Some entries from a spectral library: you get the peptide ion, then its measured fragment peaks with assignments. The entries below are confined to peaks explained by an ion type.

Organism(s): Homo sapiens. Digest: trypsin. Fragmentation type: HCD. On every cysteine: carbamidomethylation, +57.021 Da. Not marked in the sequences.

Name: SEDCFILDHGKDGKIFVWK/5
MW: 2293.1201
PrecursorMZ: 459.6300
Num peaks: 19
102.055 6 imm. E
110.072 18 imm. H
120.081 100 imm. F
129.103 34 y1-18
130.087 18 y1-17
147.113 24 y1
159.092 17 imm. W
189.087 13 a2
217.082 18 b2
253.093 9 internal DH
276.065 6 internal DC
332.108 11 b3
333.192 20 y2
438.915 6 y11^3
439.266 7 y7^2
492.140 8 b4
514.952 8 y13^3
579.331 10 y4
692.406 6 y5
Reliability: 99%

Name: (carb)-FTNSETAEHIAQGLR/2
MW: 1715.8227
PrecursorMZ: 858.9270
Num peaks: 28
110.071 32 imm. H
120.081 87 imm. F
158.092 10 y1-17
163.087 92 a1
175.119 52 y1
191.081 55 b1
202.082 16 internal NS
216.098 26 internal TN
267.109 10 internal EH
274.119 23 b2-18
285.120 14 internal TNS-18
288.203 9 y2
292.129 21 b2
303.130 13 internal TNS
345.225 29 y3
388.163 9 b3-18
439.195 9 internal TAEH
473.283 29 y4
493.205 9 b4
544.321 94 y5
657.405 56 y6
794.464 100 y7
923.507 58 y8
994.542 65 y9
1077.583 7 y10-18
1095.590 70 y10
1224.633 28 y11
1311.664 24 y12
Reliability: 99%

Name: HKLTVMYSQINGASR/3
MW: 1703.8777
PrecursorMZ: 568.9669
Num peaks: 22
101.071 13 imm. Q
104.053 25 imm. M
110.072 19 imm. H
136.076 62 imm. Y
175.119 9 y1
216.098 13 internal SQ
390.209 31 y4
487.225 9 y5-17
504.252 100 y5
544.782 13 b9^2
579.364 8 b5
617.336 59 y6
678.349 7 b12-17^2
710.405 14 b6
728.367 12 y7-17
745.393 29 y7
815.400 13 y8-17
832.425 45 y8
873.462 10 b7
960.489 7 b8
995.489 15 y9
1088.555 11 b9
Reliability: 99%

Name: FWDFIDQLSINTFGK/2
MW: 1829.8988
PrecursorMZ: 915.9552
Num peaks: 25
120.081 100 imm. F
129.102 28 y1-18
130.086 7 y1-17
147.113 12 y1
159.092 23 imm. W
173.129 8 internal LS-28
201.123 11 internal LS
204.134 16 y2
216.098 10 internal NT
228.133 7 internal IN
233.164 11 internal FI-28
235.107 10 internal DF-28
244.093 13 internal DQ
261.161 7 internal FI
263.103 13 internal DF
302.113 15 internal WD
306.160 33 a2
334.155 18 b2
351.204 11 y3
357.177 11 internal IDQ
376.186 8 internal DFI
449.182 37 b3
452.250 11 y4
566.294 15 y5
766.409 10 y7
Reliability: 99%